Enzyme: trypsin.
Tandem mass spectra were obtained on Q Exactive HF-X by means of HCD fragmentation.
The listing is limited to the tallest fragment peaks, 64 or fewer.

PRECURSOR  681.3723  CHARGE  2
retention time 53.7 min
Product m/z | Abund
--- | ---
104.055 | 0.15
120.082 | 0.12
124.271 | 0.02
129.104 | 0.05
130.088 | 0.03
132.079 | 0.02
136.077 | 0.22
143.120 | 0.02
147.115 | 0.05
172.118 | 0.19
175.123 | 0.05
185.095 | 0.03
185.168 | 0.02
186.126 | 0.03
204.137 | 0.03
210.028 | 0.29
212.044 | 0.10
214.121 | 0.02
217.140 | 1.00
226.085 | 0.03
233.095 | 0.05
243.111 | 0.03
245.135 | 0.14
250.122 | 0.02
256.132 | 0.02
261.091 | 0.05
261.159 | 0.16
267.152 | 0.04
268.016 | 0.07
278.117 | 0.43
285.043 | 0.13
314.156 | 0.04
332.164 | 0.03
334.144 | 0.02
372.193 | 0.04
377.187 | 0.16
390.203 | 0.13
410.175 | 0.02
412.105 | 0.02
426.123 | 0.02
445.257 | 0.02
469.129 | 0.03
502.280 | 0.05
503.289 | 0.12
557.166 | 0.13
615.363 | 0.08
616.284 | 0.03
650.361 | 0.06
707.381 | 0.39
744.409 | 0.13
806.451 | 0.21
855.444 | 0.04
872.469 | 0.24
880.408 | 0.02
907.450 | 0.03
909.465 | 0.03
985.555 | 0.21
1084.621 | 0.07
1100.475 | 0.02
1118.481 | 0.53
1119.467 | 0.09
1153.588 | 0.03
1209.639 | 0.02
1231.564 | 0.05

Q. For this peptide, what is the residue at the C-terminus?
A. R, arginine.

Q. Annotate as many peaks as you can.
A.
175.123,y1 +R
502.280,y4 +NNV
615.363,y5 +L
744.409,y6 +E
872.469,y7 +Q
985.555,y8 +L
1084.621,y9 +V
278.117,b2 +YN
377.187,b3 +V
855.444,y7-17
261.091,b2-17
250.122,a2
136.077,imm Y

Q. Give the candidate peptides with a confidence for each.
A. YNVLQELNNVR
Estimated confidence: confident, 99%

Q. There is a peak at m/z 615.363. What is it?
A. The annotation at m/z 615.363 is y5, which stands for the last 5 residues (LNNVR), charge 1+.

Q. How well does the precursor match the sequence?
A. Calculated m/z 681.3622 implies an error of +14.8 ppm.